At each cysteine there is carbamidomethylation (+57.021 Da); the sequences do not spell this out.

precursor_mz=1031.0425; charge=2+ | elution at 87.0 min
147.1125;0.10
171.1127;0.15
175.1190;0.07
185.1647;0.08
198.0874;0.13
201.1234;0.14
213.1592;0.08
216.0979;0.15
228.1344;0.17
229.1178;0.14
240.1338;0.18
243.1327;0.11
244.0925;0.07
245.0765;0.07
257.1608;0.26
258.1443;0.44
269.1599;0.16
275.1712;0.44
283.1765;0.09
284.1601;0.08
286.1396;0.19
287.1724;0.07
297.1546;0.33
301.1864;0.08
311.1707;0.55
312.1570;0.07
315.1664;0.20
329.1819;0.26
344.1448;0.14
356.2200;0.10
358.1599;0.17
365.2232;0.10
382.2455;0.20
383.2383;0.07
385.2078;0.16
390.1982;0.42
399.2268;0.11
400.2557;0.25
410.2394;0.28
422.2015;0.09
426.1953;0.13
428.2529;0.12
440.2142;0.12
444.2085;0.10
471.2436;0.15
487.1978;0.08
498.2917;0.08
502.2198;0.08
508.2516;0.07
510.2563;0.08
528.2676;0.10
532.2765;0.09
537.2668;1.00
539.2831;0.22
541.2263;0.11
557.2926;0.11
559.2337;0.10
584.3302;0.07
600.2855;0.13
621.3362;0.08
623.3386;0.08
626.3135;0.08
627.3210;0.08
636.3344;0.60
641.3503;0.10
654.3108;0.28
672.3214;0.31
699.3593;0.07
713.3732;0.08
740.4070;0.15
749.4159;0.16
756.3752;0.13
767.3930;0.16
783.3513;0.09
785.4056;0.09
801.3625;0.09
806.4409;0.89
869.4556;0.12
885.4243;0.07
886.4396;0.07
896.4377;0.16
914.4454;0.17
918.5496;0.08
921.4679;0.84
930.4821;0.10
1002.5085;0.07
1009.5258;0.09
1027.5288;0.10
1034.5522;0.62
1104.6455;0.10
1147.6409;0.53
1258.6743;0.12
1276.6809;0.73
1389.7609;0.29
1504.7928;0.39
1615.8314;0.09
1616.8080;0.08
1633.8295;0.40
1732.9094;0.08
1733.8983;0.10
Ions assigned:
147.1125 y1
171.1127 b2
185.1647 internal LV-CO
198.0874 internal GGT-H2O
201.1234 internal TV
213.1592 internal LV
216.0979 internal GGT
228.1344 b3
229.1178 internal VE
243.1327 internal IE
244.0925 internal DQ
245.0765 internal ED
257.1608 y2-H2O
258.1443 y2-NH3
275.1712 y2
286.1396 internal IDG
301.1864 a4
311.1707 b4-H2O
315.1664 internal GGTV
329.1819 b4
344.1448 internal VED
356.2200 internal IEL
358.1599 internal EDI
385.2078 internal DGLV
390.1982 y3
399.2268 internal LIDG
400.2557 a5
410.2394 b5-H2O
428.2529 b5
471.2436 internal DIEL
537.2668 y4
539.2831 b6-H2O
557.2926 b6
636.3344 y5
654.3108 b7-H2O
672.3214 b7
749.4159 y6
767.3930 b8-H2O
785.4056 b8
806.4409 y7
896.4377 b9-H2O
914.4454 b9
921.4679 y8
1009.5258 b10-H2O
1027.5288 b10
1034.5522 y9
1147.6409 y10
1258.6743 y11-H2O
1276.6809 y11
1389.7609 y12
1504.7928 y13
1615.8314 y14-H2O
1616.8080 y14-NH3
1633.8295 y14
1732.9094 y15
1733.8983 y15 isotope
Proposed peptides:
1. LGGTVEDIELIDGLVFDQK (prob. 99%)
Mods: none
Precursor mass error: +1.3 ppm
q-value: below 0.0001
Species: Dreissena polymorpha
Neutral mass: 2060.070 Da
Order not shown by the fragments: L1-G2

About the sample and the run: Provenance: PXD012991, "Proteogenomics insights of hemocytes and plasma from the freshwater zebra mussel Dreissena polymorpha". The sample was taken from Dreissena polymorpha. Proteins were digested with trypsin. Instrument = Q Exactive.